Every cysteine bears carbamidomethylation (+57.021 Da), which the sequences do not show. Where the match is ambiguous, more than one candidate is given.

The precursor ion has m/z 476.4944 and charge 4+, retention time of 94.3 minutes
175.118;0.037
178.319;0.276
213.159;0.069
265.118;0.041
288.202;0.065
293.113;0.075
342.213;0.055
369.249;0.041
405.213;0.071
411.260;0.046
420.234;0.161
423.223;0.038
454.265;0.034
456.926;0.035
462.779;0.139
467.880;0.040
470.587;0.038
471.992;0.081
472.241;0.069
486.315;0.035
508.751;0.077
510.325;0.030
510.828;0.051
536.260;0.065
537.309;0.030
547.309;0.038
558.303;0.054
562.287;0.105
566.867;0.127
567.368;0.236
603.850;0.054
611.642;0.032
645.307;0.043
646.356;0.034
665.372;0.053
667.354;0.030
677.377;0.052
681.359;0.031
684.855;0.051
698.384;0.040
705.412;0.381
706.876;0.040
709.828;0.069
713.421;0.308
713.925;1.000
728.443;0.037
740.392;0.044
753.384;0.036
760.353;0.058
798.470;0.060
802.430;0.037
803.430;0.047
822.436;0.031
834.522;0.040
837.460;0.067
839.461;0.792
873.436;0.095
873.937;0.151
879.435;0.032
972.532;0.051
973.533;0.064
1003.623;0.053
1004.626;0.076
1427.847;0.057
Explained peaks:
175.118 y1
288.202 y2
562.287 y13³⁺
486.315 z4
728.443 z6
684.855 z11²⁺
753.384 z12²⁺
467.880 b11³⁺
536.260 c4
879.435 c7
508.751 c8²⁺
645.307 c10²⁺
709.828 c11²⁺
760.353 c12²⁺
873.436 c14²⁺
471.992 parent-H2O⁴⁺
472.241 parent-H2O⁴⁺ iso1
873.937 c14²⁺ iso1
Top candidate: AFYHITEHCLETLLR (confidence 99%)
Theoretical neutral mass: 1901.9458 Da; Mass error: +1.4 ppm; Share of listed intensity explained: 18%; Cleavages seen: 11 of 14; Measured neutral mass: 1901.948 Da

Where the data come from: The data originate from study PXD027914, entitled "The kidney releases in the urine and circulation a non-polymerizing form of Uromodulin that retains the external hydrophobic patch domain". Sample details: organism: Homo sapiens; method: Orbitrap Fusion Lumos, trypsin digest, EThcD. Digestion enzyme: trypsin. Fragmentation | EThcD.